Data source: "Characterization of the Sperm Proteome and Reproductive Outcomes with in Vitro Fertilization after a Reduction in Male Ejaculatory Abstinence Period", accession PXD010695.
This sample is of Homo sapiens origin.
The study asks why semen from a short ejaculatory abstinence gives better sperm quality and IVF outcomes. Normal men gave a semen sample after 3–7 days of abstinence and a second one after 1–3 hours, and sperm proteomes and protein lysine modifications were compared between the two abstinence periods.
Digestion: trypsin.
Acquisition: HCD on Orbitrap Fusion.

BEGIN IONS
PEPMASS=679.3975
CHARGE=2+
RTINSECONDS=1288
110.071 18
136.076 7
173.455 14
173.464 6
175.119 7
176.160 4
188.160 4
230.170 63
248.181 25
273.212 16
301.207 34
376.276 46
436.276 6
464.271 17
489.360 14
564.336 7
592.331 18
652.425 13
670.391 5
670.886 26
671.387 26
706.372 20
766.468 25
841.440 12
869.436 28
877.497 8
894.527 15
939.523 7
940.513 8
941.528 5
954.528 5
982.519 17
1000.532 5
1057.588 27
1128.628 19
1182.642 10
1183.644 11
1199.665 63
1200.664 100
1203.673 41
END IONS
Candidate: (+229.16)-AYQNYIK(+229.16)
Estimated confidence: very high
Modified residues: a TMT 6/10/11-plex tag on the N-terminus and a TMT 6/10/11-plex tag on K7
Theoretical neutral mass: 1356.7807 Da
Precursor error: -0.2 ppm
Explained intensity: 57%
Cleavages seen: 6 of 6
Source protein: Neprilysin (MME, P08473)
Protein positions: 661-667
Protein's organism: Homo sapiens
Neutral mass: 1356.780 Da
Residues whose order the peaks leave open: none
Interpreted peaks:
136.076: imm. Y
230.170: tag ion
273.212: a1
301.207: b1
376.276: y1
436.276: a2
464.271: b2
489.360: y2
564.336: a3
592.331: b3
652.425: y3
670.391: p-H2O^2
670.886: p-NH3^2
671.387: p-NH3^2+i
706.372: b4
766.468: y4
841.440: a5
869.436: b5
877.497: y5-NH3
894.527: y5
954.528: a6
982.519: b6
1057.588: y6